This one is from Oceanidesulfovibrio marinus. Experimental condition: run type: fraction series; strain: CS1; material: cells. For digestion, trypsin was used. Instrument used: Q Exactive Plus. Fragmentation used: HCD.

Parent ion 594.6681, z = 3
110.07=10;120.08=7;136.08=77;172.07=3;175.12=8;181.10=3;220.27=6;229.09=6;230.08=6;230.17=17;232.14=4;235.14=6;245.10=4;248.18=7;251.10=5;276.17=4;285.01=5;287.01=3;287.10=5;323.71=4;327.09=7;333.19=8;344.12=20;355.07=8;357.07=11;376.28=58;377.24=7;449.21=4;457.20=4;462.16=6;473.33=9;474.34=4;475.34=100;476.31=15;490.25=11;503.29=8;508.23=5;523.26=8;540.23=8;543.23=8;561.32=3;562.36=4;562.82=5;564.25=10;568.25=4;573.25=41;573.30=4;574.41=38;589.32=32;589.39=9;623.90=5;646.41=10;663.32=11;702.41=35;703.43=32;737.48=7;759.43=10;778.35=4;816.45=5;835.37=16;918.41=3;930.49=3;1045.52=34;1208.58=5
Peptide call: (+229.16)-MEVIGGNDYVVK(+229.16) (prob. 0.99)
Modifications: a TMT 6/10/11-plex tag on the N-terminus and a TMT 6/10/11-plex tag on K12; Elemental formula: C74[13C]8H134N16[15N]2O23S; Calculated monoisotopic mass: 1780.9799 Da; Explained intensity: 57%; Protein: Outer membrane lipid asymmetry maintenance protein MlaD (mlaD, A0A6P1ZKG5); Location: 31-42; Organism: Oceanidesulfovibrio marinus; Precursor neutral mass: 1780.982 Da
Explained peaks: {"y1": 376.28, "y2": 475.34, "y3": 574.41, "y4": 737.48, "b2": 490.25, "b3": 589.32, "b4": 702.41, "b5": 759.43, "b6": 816.45, "b7": 930.49, "b8": 1045.52, "b9": 1208.58, "a3": 561.32, "internal GN": 172.07, "internal GGN": 229.09, "internal ND": 230.08, "internal GND": 287.10, "internal GGND": 344.12, "Imm-Y": 136.08, "cleaved tag": 230.17}